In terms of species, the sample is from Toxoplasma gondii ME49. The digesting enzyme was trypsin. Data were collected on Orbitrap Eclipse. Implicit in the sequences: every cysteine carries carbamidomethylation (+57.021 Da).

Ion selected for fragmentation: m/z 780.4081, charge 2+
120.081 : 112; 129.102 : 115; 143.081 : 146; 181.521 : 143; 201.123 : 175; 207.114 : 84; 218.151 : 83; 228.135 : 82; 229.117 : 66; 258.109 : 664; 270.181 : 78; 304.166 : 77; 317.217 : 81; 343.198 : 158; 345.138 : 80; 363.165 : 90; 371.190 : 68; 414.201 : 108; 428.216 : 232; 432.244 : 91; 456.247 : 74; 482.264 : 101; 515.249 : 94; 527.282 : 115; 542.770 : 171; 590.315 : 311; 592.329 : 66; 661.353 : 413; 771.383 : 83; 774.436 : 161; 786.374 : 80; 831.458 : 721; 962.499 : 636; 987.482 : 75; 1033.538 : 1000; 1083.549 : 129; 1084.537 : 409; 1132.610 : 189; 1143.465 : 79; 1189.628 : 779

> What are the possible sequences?
1. AADIGVAMGIAGTDVAK, very strong

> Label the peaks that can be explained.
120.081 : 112 [none]; 129.102 : 115 [y1-H2O]; 143.081 : 146 [b2]; 181.521 : 143 [none]; 201.123 : 175 [y2-NH3]; 207.114 : 84 [none]; 218.151 : 83 [y2]; 228.135 : 82 [internal GVA]; 229.117 : 66 [internal DI]; 258.109 : 664 [b3]; 270.181 : 78 [internal IGV]; 304.166 : 77 [none]; 317.217 : 81 [y3]; 343.198 : 158 [a4]; 345.138 : 80 [none]; 363.165 : 90 [none]; 371.190 : 68 [b4]; 414.201 : 108 [none]; 428.216 : 232 [b5]; 432.244 : 91 [y4]; 456.247 : 74 [none]; 482.264 : 101 [none]; 515.249 : 94 [none]; 527.282 : 115 [b6]; 542.770 : 171 [none]; 590.315 : 311 [y6]; 592.329 : 66 [none]; 661.353 : 413 [y7]; 771.383 : 83 [none]; 774.436 : 161 [y8]; 786.374 : 80 [b9]; 831.458 : 721 [y9]; 962.499 : 636 [y10]; 987.482 : 75 [none]; 1033.538 : 1000 [y11]; 1083.549 : 129 [none]; 1084.537 : 409 [none]; 1132.610 : 189 [y12]; 1143.465 : 79 [none]; 1189.628 : 779 [y13]

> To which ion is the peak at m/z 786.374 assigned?
m/z 786.374 is assigned as b9, that is, the first 9 residues (AADIGVAMG), charge 1+.

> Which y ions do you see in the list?
y2, y3, y4, y6, y7, y8, y9, y10, y11, y12 and y13.